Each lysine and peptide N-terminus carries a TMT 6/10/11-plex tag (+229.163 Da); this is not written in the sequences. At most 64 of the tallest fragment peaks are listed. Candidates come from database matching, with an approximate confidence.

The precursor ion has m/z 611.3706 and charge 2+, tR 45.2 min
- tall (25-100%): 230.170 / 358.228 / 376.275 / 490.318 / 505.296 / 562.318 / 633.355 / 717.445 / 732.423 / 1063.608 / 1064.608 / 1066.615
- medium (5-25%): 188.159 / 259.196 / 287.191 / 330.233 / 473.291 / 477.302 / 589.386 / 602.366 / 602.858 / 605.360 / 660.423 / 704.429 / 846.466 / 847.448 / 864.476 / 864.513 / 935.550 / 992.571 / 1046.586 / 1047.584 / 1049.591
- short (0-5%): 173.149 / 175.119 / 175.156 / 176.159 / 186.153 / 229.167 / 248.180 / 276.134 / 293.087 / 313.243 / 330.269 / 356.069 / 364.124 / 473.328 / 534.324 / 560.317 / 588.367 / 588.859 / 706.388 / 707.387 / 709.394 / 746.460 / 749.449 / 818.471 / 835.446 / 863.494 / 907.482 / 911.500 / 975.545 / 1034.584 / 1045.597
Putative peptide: GAFGAVNK, probability 0.99
Modified residues: only the fixed ones
Monoisotopic mass: 1220.7283 Da
Backbone bonds with an ion: 7 of 7
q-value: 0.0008
From protein: mitogen-activated protein kinase kinase (Mkk4, Q7KPX5)
Position in protein: 131-138
Protein's organism: Drosophila melanogaster
Peak identities:
whole tag 230.170
a1 259.196
AFG internal 276.134
b1 287.191
a2 330.233
b2 358.228
y1 376.275
y2-NH3 473.291
a3 477.302
y2 490.318
b3 505.296
a4 534.324
b4 562.318
y3 589.386
parent-H2O++ 602.366
parent-NH3++ 602.858
a5 605.360
b5 633.355
y4 660.423
a6 704.429
y5 717.445
b6 732.423
a7 818.471
b7 846.466
y6 864.513
y7 935.550

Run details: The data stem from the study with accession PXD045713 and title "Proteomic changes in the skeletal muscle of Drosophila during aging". Sample: Drosophila melanogaster. The protease used was trypsin. Instrument: Orbitrap Fusion; fragmentation: HCD.